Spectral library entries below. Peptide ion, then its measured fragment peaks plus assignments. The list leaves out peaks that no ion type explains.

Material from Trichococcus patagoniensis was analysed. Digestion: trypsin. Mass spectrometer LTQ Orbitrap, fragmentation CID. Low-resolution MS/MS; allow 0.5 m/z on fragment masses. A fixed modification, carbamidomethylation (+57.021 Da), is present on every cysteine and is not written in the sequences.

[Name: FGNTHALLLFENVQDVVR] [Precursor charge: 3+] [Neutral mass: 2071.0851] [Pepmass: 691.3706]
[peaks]
Mz = 484.11; rel = 14; assignment = b9(2+) / Mz = 553.07; rel = 7; assignment = y9(2+) / Mz = 557.93; rel = 23; assignment = b10(2+) / Mz = 609.99; rel = 15; assignment = y10(2+) / Mz = 616.33; rel = 44; assignment = y5
Mz = 666.16; rel = 8; assignment = y11(2+) / Mz = 679.58; rel = 70; assignment = b12(2+) / Mz = 728.60; rel = 59; assignment = b13(2+) / Mz = 741.18; rel = 12; assignment = b7 / Mz = 829.29; rel = 19; assignment = y7
Mz = 850.58; rel = 19; assignment = b15(2+) / Mz = 854.46; rel = 16; assignment = b8 / Mz = 855.33; rel = 8; assignment = b8 isotope / Mz = 899.90; rel = 45; assignment = b16(2+) / Mz = 949.26; rel = 100; assignment = b17(2+)
Mz = 958.38; rel = 15; assignment = y8 / Mz = 967.40; rel = 37; assignment = b9 / Mz = 968.35; rel = 12; assignment = b9 isotope / Mz = 1105.31; rel = 16; assignment = y9 / Mz = 1114.42; rel = 16; assignment = b10
Assignment confidence: very strong, 99%